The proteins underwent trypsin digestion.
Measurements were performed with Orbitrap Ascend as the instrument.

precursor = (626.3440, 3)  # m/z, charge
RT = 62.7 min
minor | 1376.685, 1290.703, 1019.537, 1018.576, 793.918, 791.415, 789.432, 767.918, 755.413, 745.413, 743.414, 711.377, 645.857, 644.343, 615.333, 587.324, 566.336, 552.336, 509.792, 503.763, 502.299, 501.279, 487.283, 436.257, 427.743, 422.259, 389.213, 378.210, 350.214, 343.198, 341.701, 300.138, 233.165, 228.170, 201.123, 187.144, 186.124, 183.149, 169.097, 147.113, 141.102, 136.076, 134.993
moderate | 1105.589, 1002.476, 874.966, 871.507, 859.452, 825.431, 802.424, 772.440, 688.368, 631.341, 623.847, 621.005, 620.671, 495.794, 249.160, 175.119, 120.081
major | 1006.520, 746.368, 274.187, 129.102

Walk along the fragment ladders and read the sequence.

Precursor record: m/z 626.3440 | charge 3+ | neutral mass 1876.010 Da.

y series, C-terminal residue first, counted from water plus a proton (19.018):
y1 175.119: +156.101 = R
y2 274.187: +99.068 = V
y3 389.213: +115.026 = D
y4 502.299: +113.086 = L/I
y5 631.341: +129.042 = E
y6 746.368: +115.027 = D
y7 859.452: +113.084 = L/I
y8 1006.520: +147.068 = F
y9 1105.589: +99.069 = V
y10 1290.703: +185.114 = K(+57.02)
Mass difference, last y ion to MH+: 586.31 = a gap of unknown composition

b ladder (N-terminus first), start = proton (1.007):
b2 228.170: +227.163 = a gap that fits K + V (order open)
b3 343.198: +115.028 = D
b5 587.324: +244.126 = a gap that fits F + P, or L/I + M (order open)
b6 772.440: +185.116 = K(+57.02)
b7 871.507: +99.067 = V
b8 1018.576: +147.069 = F

Reading, N- to C-terminus: {227.163}D{244.126}K[Carbamidomethyl]VFLDELDVR (unresolved stretches are given as masses). L = Leu or Ile.

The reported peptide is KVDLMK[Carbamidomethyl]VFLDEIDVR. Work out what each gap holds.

KV weighs 227.163, for the gap of 227.163.
LM weighs 244.125, for the gap of 244.126.
Calculated mass 1876.013 Da; observed 1876.010 Da.

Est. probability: 0.90
Fragment annotation:
| m/z | ion |
|---|---|
| 274.19 | y2 |
| 746.37 | y6 |
| 1006.52 | y8 |
| 859.45 | y7 |
| 802.42 | b13++ |
| 825.43 | y13++ |
| 631.34 | y5 |
| 1105.59 | y9 |
| 120.08 | imm F |
| 874.97 | y14++ |
| 621.01 | precursor-NH3+++ isotope |
| 871.51 | b7 |
| 623.85 | b10++ |
| 175.12 | y1 |
| 688.37 | b11++ |
| 772.44 | b6 |
| 620.67 | precursor-NH3+++ |
| 509.79 | b8++ |
| 502.30 | y4 |
| 566.34 | b9++ |
| 436.26 | b7++ |
| 389.21 | y3 |
| 378.21 | b6-NH3++ |
| 767.92 | y12++ |
| 1018.58 | b8 |
| 645.86 | y10++ |
| 587.32 | b5 |
| 711.38 | y11++ |
| 343.20 | b3 |
| 1290.70 | y10 |
| 501.28 | b8-NH3++ |
| 427.74 | b7-NH3++ |
| 228.17 | b2 |
| 793.92 | b13-NH3++ |
| 615.33 | b10-NH3++ |
| 755.41 | b6-NH3 |
| 503.76 | y8++ |